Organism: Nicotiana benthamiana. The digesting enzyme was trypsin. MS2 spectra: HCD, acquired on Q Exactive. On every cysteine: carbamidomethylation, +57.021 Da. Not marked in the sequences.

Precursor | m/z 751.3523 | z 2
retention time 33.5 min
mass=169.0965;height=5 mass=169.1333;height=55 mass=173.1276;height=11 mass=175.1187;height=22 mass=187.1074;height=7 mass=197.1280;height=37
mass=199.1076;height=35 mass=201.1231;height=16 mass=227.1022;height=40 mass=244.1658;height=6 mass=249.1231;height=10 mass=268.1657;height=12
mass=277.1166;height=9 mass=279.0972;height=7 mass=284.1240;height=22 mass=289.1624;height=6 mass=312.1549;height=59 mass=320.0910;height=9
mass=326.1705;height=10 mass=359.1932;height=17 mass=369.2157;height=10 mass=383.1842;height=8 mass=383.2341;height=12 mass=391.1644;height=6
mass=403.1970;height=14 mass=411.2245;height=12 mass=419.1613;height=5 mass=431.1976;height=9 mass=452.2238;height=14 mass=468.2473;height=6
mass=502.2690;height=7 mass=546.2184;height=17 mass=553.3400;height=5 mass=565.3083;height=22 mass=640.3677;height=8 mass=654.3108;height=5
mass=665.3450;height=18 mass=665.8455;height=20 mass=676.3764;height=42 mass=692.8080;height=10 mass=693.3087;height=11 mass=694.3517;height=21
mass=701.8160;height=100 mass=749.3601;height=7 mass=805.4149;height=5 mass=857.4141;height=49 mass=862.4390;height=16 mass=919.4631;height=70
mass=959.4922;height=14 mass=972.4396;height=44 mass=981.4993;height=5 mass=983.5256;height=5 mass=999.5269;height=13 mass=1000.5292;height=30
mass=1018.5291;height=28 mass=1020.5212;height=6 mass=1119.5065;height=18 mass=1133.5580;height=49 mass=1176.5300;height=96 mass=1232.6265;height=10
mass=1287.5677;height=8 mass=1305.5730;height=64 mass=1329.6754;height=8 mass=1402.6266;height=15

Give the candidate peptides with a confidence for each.
VPEGFDYELYNR [0.99]

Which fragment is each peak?
a2 (169.1333); y1 (175.1187); b2 (197.1280); int. PE-CO (199.1076); int. PE (227.1022); int. DY (279.0972); int. PEG (284.1240); y2 (289.1624); b3 (326.1705); y3 (452.2238); int. PEGFD (546.2184); y4 (565.3083); y11-H2O^2 (692.8080); y11-NH3^2 (693.3087); y5 (694.3517); y11^2 (701.8160); y6 (857.4141); y7 (972.4396); y8 (1119.5065); y9 (1176.5300); y10-H2O (1287.5677); y10 (1305.5730); y11 (1402.6266)
Looks chimeric with: GLPVDVGGEPGYAIR/2 at m/z 750.39, with b3 (268.1657); y6 (676.3764); y7 (805.4149); y8 (862.4390); y9 (919.4631); y10 (1018.5291); y11 (1133.5580); y12 (1232.6265); y13 (1329.6754)